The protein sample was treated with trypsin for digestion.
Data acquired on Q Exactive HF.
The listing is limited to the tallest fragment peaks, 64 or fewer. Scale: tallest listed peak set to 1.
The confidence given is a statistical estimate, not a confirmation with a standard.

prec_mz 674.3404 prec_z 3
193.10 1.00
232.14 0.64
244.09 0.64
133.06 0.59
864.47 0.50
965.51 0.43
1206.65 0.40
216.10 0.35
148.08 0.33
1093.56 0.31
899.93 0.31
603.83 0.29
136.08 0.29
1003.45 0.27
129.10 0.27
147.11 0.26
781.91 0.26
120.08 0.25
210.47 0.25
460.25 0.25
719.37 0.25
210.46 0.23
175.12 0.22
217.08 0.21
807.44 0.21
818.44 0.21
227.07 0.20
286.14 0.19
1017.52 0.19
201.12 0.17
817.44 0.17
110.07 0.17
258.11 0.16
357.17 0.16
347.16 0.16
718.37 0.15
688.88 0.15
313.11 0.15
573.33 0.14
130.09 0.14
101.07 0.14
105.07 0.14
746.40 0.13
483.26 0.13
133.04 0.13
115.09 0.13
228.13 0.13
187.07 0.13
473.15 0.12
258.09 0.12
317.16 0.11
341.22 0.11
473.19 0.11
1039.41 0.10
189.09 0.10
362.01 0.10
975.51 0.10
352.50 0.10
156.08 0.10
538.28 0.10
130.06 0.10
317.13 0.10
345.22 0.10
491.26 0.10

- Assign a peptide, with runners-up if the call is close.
  DQSQADAVLQTGPHILDGR
Certainty: 0.99

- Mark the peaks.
  175.12 [y1]; 232.14 [y2]; 347.16 [y3]; 460.25 [y4]; 573.33 [y5]; 807.44 [y7]; 864.47 [y8]; 965.51 [y9]; 483.26 [y9++]; 1093.56 [y10]; 1206.65 [y11]; 603.83 [y11++]; 688.88 [y13++]; 746.40 [y14++]; 781.91 [y15++]; 244.09 [b2]; 538.28 [y10-H2O++]; 227.07 [b2-NH3]; 313.11 [b3-H2O]; 216.10 [a2]; 187.07 [internal AD]; 258.11 [internal ADA]; 286.14 [internal DAV]; 341.22 [internal VLQ]; 357.17 [internal ADAV]; 101.07 [immonium Q]; 110.07 [immonium H]

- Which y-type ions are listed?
  y1, y2, y3, y4, y5, y7, y8, y9, y10, y11, y13, y14 and y15.

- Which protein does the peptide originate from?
  Heterogeneous nuclear ribonucleoprotein D-like isoform X1 (LOC116293308, A0A6P8HNI8, Actinia tenebrosa), residues 79 to 97.

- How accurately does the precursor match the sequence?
  Referenced to the computed m/z of 674.3397, the error is +1.0 ppm.

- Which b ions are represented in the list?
  b2.